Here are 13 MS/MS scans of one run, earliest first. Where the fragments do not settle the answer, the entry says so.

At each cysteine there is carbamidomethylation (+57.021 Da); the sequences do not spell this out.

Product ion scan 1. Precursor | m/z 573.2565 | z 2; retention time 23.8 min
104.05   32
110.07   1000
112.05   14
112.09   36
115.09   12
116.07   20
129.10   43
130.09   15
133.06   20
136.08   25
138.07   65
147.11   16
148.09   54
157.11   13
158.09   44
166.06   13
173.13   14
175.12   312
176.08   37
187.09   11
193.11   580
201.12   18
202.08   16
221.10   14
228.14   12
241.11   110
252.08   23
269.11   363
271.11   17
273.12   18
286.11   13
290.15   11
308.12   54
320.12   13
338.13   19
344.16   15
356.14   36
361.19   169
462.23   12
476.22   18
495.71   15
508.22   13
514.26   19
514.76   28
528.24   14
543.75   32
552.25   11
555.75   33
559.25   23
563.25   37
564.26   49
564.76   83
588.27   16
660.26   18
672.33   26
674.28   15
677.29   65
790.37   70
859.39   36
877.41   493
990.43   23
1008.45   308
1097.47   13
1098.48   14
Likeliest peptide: HMSLNSDADR
Confidence in the match: 0.99
Not ruled out: none in contention
Modifications: none
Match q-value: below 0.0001
Organism: Candida albicans
Precursor neutral mass: 1144.498 Da
Order not fixed by the main ion series: none
Peak labels: 104.05 (imm M); 110.07 (imm H); 112.09 (imm R-NH3); 157.11 (y1-H2O); 158.09 (y1-NH3); 173.13 (internal SL-CO); 175.12 (y1); 201.12 (internal SL); 202.08 (internal NS); 228.14 (internal LN); 241.11 (a2); 269.11 (b2); 273.12 (y2-NH3); 290.15 (y2); 338.13 (b3-H2O); 344.16 (y3-NH3); 356.14 (b3); 361.19 (y3); 476.22 (y4); 563.25 (y5); 564.26 (precursor-H2O^2+); 660.26 (y6-NH3); 677.29 (y6); 790.37 (y7); 859.39 (y8-H2O); 877.41 (y8); 990.43 (y9-H2O); 1008.45 (y9)

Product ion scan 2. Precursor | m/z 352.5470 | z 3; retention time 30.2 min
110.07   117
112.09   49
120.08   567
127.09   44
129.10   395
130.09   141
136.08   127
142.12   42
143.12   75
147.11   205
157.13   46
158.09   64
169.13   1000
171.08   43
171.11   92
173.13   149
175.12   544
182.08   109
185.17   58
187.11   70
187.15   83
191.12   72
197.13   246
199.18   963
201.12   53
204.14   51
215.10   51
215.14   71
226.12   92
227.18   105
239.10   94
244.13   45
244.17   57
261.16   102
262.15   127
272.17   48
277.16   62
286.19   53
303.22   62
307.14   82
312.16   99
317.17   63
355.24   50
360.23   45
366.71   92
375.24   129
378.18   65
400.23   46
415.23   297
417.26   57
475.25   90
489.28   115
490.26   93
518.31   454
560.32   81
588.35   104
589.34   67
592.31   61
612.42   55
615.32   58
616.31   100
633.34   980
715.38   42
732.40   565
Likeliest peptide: LIPVDTNKR
Confidence in the match: 0.99
Not ruled out: none in contention
Modifications: none
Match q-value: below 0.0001
Organism: Candida albicans
Precursor neutral mass: 1054.619 Da
Order not fixed by the main ion series: none
Peak labels: 112.09 (imm R-NH3); 158.09 (y1-NH3); 169.13 (internal PV-CO); 175.12 (y1); 187.11 (internal VD-CO); 197.13 (internal PV); 199.18 (a2); 215.10 (internal VD); 227.18 (b2); 277.16 (y7^3+); 286.19 (y2-NH3); 303.22 (y2); 312.16 (internal PVD); 317.17 (y5^2+); 366.71 (y6^2+); 400.23 (y3-NH3); 415.23 (y7^2+); 417.26 (y3); 518.31 (y4); 615.32 (y5-H2O); 616.31 (y5-NH3); 633.34 (y5); 715.38 (y6-NH3); 732.40 (y6)

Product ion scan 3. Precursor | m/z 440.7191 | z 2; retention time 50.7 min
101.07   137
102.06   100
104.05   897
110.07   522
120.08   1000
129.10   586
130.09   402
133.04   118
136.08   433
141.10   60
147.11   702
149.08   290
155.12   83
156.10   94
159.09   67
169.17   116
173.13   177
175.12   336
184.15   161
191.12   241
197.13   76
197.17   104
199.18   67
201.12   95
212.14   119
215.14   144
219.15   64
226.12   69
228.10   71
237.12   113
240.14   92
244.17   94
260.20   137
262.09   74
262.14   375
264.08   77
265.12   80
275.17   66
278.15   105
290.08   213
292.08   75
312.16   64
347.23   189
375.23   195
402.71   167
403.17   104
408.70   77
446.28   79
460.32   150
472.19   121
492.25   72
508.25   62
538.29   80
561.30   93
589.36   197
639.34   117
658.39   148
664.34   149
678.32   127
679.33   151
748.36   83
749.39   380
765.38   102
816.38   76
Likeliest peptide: MCELSLK
Confidence in the match: 0.95
Not ruled out: none in contention
Modifications: only the fixed ones
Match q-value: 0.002
Organism: Candida albicans
Precursor neutral mass: 879.424 Da
Order not fixed by the main ion series: L4-S5
Peak labels: 102.06 (imm E); 104.05 (imm M); 129.10 (y1-H2O); 130.09 (y1-NH3); 133.04 (imm C(cam)); 147.11 (y1); 260.20 (y2); 264.08 (a2); 292.08 (b2); 403.17 (internal CEL); 460.32 (y4); 589.36 (y5); 749.39 (y6)

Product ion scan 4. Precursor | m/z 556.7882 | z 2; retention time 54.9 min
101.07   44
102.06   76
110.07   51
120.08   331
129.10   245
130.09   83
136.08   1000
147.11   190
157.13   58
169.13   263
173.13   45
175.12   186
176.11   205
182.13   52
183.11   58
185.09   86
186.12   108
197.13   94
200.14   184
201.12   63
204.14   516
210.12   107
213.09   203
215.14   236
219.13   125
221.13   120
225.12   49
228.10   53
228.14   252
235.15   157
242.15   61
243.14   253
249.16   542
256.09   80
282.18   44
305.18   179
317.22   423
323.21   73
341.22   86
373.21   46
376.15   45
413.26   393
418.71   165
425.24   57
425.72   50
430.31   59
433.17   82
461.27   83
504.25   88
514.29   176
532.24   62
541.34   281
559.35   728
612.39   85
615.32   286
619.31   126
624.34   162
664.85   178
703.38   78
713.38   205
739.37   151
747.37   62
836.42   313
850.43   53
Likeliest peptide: YVPDIQYSK
Confidence in the match: 0.25
Not ruled out: none in contention
Precursor neutral mass: 1111.562 Da
Peak labels: 101.07 (imm Q); 129.10 (y1-H2O); 130.09 (y1-NH3); 136.08 (imm Y); 147.11 (y1); 235.15 (a2); 425.72 (y7^2+); 850.43 (y7)

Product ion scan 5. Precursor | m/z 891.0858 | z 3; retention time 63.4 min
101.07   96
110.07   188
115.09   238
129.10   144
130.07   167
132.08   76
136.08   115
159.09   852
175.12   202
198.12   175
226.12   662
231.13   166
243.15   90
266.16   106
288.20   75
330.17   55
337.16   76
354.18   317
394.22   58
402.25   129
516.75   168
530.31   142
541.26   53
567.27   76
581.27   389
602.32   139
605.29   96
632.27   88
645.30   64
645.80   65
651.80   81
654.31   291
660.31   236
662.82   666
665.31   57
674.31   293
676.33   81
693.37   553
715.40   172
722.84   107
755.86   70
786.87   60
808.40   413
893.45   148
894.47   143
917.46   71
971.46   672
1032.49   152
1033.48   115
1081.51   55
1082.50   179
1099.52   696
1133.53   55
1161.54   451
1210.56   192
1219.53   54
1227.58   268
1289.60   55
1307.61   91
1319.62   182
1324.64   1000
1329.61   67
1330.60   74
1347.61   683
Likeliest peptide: KHQAHLSDDEWPQQYDYQNIR
Confidence in the match: 0.99
Not ruled out: none in contention
Modifications: none
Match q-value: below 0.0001
Organism: Candida albicans
Precursor neutral mass: 2670.236 Da
Order not fixed by the main ion series: K1-H2, A4-H5, S7-D8
Peak labels: 101.07 (imm Q); 110.07 (imm H); 136.08 (imm Y); 159.09 (imm W); 175.12 (y1); 198.12 (internal PQ-CO); 226.12 (internal PQ); 266.16 (b2); 288.20 (y2); 337.16 (internal HQA); 354.18 (internal PQQ); 394.22 (b3); 402.25 (y3); 516.75 (b9^2+); 530.31 (y4); 541.26 (y8-H2O^2+); 581.27 (b10^2+); 602.32 (b5); 605.29 (y9-H2O^2+); 632.27 (internal PQQYD); 654.31 (y10-NH3^2+); 662.82 (y10^2+); 665.31 (b11-H2O^2+); 674.31 (b11^2+); 693.37 (y5); 715.40 (b6); 722.84 (b12^2+); 755.86 (y11^2+); 786.87 (b13^2+); 808.40 (y6); 917.46 (b8); 971.46 (y7); 1032.49 (b9); 1081.51 (y8-H2O); 1082.50 (y8-NH3); 1099.52 (y8); 1161.54 (b10); 1210.56 (y9-NH3); 1227.58 (y9); 1307.61 (y10-NH3); 1319.62 (a11); 1324.64 (y10); 1329.61 (b11-H2O); 1330.60 (b11-NH3); 1347.61 (b11)

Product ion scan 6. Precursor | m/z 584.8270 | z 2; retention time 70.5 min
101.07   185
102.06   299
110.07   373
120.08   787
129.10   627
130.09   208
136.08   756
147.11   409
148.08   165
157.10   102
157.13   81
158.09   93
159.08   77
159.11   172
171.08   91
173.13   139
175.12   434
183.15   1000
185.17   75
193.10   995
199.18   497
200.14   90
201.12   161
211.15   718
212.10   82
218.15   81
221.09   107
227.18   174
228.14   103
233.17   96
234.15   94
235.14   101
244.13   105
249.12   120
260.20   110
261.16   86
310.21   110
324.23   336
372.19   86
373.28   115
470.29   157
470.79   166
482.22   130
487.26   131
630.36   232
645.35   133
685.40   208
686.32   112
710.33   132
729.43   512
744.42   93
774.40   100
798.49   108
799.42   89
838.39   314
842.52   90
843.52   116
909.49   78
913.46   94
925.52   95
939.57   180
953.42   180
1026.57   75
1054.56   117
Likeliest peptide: no reliable match
Precursor neutral mass: 1167.639 Da

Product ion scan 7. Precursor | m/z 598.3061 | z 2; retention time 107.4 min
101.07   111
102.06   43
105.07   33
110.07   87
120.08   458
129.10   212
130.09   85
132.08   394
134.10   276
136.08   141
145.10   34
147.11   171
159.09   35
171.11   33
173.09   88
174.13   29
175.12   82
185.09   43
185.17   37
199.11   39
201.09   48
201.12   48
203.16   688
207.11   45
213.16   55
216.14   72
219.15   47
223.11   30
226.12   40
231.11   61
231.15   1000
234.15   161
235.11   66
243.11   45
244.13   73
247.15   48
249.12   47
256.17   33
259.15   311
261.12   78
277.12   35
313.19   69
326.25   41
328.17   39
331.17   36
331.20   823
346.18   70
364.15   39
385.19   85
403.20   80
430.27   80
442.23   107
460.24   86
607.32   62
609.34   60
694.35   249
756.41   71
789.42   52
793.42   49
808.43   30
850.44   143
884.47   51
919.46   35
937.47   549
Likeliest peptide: no confident match
Precursor neutral mass: 1194.598 Da

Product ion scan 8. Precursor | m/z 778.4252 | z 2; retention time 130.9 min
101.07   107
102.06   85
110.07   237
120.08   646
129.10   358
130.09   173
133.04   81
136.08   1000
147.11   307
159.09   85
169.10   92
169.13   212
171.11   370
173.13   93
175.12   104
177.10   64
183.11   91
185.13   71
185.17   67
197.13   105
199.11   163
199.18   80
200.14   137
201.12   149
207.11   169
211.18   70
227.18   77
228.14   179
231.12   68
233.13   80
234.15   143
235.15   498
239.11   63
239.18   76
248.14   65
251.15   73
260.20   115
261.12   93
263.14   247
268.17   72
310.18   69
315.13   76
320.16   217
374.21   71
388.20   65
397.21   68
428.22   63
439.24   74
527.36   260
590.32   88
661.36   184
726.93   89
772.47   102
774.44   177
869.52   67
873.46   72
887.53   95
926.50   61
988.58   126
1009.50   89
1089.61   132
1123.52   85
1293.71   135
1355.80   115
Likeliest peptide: VYGFTTLLANEISK
Confidence in the match: 0.99
Not ruled out: none in contention
Modifications: none
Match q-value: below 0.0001
Organism: Candida albicans
Precursor neutral mass: 1554.836 Da
Order not fixed by the main ion series: V1-Y2, N10-I12
Peak labels: 102.06 (imm E); 120.08 (imm F); 129.10 (y1-H2O); 130.09 (y1-NH3); 136.08 (imm Y); 147.11 (y1); 173.13 (internal IS-CO); 183.11 (internal IS-H2O); 185.13 (internal LA); 199.18 (internal LL-CO); 201.12 (internal IS); 227.18 (internal LL); 234.15 (y2); 235.15 (a2); 263.14 (b2); 315.13 (internal ANE); 320.16 (b3); 428.22 (internal LANE); 590.32 (y5); 661.36 (y6); 774.44 (y7); 869.52 (y8-H2O); 887.53 (y8); 988.58 (y9); 1089.61 (y10); 1293.71 (y12)

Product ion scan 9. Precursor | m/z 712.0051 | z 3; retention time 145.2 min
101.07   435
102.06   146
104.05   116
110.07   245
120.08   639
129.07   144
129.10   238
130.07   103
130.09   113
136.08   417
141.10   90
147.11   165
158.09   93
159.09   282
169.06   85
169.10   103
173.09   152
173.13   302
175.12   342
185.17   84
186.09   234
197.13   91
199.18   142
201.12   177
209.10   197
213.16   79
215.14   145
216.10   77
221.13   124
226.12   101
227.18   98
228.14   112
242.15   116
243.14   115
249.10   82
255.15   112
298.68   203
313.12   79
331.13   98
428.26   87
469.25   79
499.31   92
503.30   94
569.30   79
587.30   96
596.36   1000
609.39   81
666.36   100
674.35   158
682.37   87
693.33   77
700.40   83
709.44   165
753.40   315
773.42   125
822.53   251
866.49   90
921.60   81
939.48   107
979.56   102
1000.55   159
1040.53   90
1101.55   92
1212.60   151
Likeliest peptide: GQIEDEFFQTWSYSQLR
Confidence in the match: 0.90
Not ruled out: none in contention
Modifications: none
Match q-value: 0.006
Organism: Candida albicans
Precursor neutral mass: 2132.993 Da
Order not fixed by the main ion series: G1-Q2, I3-Q9, S14-L16
Peak labels: 101.07 (imm Q); 102.06 (imm E); 120.08 (imm F); 136.08 (imm Y); 158.09 (a2); 159.09 (imm W); 169.06 (b2-NH3); 175.12 (y1); 186.09 (b2); 503.30 (y4); 666.36 (y5); 753.40 (y6); 939.48 (y7); 1040.53 (y8)
Looks chimeric with: TAITEALQGTDLVIIPAGVPR (3+, m/z 712.41): 173.09 (b2); 428.26 (y4); 499.31 (y5); 587.30 (b6); 596.36 (y6); 700.40 (b7); 709.44 (y7); 822.53 (y8); 921.60 (y9); 1101.55 (b11)

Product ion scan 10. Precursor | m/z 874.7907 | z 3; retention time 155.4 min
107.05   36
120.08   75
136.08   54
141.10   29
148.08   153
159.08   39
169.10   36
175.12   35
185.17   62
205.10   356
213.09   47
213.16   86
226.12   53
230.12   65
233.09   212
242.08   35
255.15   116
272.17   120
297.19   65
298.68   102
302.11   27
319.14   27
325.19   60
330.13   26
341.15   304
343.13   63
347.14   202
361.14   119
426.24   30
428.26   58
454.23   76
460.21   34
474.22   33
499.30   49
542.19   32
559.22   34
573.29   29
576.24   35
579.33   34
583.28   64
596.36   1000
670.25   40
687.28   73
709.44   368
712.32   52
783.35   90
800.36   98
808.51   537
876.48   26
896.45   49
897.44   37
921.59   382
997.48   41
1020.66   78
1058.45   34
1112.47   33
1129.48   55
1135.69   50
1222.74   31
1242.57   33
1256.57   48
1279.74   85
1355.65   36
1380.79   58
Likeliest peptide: no reliable match
Precursor neutral mass: 2621.350 Da

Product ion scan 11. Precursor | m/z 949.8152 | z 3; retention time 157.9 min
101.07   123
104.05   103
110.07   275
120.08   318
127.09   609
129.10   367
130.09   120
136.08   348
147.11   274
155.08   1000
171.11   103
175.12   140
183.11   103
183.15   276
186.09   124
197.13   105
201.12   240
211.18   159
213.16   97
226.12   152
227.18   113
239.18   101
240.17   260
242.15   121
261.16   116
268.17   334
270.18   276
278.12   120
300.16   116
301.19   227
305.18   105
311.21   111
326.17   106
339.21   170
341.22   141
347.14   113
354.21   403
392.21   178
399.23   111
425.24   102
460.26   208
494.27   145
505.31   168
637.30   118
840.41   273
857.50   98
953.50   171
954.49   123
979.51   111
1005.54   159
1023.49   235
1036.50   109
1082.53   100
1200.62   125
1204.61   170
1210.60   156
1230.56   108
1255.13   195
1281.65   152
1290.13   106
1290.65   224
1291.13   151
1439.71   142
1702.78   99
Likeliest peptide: no reliable match
Precursor neutral mass: 2846.424 Da

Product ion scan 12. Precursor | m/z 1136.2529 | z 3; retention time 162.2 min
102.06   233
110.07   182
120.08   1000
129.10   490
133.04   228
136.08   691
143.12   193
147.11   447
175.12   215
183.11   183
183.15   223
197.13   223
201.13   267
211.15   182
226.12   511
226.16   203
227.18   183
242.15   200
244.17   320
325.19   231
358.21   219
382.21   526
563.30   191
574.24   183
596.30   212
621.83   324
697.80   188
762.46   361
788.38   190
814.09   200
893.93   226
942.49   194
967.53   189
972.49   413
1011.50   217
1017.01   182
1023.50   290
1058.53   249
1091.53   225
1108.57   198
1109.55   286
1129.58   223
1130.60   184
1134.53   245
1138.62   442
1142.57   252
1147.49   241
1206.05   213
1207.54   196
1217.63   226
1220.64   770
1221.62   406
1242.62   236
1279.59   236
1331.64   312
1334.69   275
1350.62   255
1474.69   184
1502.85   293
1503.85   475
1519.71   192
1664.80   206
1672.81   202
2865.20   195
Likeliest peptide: no reliable match
Precursor neutral mass: 3405.737 Da

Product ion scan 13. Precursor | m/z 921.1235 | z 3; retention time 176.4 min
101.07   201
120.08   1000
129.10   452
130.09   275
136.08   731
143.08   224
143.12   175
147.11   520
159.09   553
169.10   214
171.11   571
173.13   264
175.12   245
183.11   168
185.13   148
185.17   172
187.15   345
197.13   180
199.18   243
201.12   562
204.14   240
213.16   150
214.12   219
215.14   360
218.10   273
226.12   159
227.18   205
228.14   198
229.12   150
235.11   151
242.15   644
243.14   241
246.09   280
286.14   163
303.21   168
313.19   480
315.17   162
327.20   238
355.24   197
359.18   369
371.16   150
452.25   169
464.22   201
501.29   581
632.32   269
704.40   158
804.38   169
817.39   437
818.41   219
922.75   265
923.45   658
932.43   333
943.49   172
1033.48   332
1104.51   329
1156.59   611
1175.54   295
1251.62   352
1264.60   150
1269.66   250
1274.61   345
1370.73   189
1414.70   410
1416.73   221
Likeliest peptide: unknown
Precursor neutral mass: 2760.349 Da

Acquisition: The specimen is from Candida albicans. Experimental condition: material: isolated mitochondria; extract: FASP trypsin digest. Proteins were digested with trypsin. MS/MS on LTQ Orbitrap Elite, fragmentation by HCD.